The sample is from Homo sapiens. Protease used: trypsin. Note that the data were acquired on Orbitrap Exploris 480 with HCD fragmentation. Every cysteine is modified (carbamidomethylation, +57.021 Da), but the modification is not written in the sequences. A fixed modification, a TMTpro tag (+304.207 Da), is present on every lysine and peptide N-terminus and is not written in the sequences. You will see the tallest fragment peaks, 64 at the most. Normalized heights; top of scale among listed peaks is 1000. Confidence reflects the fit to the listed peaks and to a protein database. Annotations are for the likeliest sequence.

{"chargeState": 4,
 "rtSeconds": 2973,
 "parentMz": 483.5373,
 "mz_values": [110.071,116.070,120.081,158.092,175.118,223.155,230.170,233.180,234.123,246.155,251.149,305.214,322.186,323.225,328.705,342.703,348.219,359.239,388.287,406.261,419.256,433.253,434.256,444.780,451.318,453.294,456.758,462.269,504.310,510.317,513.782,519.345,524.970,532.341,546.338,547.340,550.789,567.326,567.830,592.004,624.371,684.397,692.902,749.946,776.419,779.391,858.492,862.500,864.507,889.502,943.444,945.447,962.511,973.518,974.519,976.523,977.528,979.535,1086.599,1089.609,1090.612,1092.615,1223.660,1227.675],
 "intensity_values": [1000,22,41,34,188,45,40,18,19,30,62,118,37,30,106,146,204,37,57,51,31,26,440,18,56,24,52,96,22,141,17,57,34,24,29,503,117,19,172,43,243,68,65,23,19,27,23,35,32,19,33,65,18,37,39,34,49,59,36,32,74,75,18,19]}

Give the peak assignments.
y1 +R at 175.12, y2 +A at 246.16, y3 +L at 359.24, y5^2+ +NK at 453.29, y6^2+ +N at 510.32, y7^2+ +D at 567.83, y8^2+ +L at 624.37, y9^2+ +H at 692.90, y9^3+ at 462.27, b1 +E at 434.26, b2 +L at 547.34, b3 +H at 684.40, b3^2+ at 342.70, b5^2+ +LD at 456.76, b6^2+ +N at 513.78, b8^3+ +NK at 524.97, y1-17 at 158.09, y5-17^2+ at 444.78, a1 at 406.26, a2 at 519.35, int. LH-28 at 223.16, int. LH at 251.15, int. DNNK at 776.42, imm. H at 110.07, whole tag at 305.21

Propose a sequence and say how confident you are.
ELHLDNNKLAR, probability 0.99

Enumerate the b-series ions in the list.
b1, b2, b3, b5, b6 and b8.

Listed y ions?
y1, y2, y3, y5, y6, y7, y8 and y9.